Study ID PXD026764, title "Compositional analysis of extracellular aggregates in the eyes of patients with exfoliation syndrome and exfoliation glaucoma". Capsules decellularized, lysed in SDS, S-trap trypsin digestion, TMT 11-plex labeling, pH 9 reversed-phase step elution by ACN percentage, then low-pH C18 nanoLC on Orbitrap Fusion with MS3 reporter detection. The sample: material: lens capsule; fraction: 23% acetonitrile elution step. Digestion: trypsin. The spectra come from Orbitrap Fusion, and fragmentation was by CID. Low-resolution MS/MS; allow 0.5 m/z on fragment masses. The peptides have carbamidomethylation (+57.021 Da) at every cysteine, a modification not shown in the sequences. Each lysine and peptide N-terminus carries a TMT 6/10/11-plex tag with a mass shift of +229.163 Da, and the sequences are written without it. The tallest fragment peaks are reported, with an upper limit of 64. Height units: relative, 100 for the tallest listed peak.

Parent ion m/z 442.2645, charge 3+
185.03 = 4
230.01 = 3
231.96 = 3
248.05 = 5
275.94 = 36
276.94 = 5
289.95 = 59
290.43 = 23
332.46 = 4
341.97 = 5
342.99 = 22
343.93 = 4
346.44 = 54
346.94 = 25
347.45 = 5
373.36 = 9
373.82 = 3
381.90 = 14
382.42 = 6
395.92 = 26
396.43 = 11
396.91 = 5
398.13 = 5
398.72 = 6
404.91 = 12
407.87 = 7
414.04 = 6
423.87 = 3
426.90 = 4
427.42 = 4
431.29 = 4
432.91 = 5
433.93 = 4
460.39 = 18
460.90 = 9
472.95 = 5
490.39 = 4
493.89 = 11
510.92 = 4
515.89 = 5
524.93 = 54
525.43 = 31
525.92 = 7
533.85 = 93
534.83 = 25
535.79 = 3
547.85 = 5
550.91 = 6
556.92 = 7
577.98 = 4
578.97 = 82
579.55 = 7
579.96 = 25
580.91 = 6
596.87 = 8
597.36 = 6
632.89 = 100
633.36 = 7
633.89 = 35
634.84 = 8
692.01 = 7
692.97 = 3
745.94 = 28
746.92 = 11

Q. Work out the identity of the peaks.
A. y5 632.89, y4 533.85, b3 578.97, b3^2+ 289.95, b4^2+ 346.44, b7^2+ 524.93, y2 275.94, y6 745.94, b5^2+ 395.92, y4 isotope 534.83, b1 342.99, b6^2+ 460.39, y3 404.91, y6 isotope 746.92, y6^2+ 373.36, b4 692.01, a2 414.04, b4 isotope 692.97

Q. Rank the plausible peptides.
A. IVHLVEETR (prob. 95%)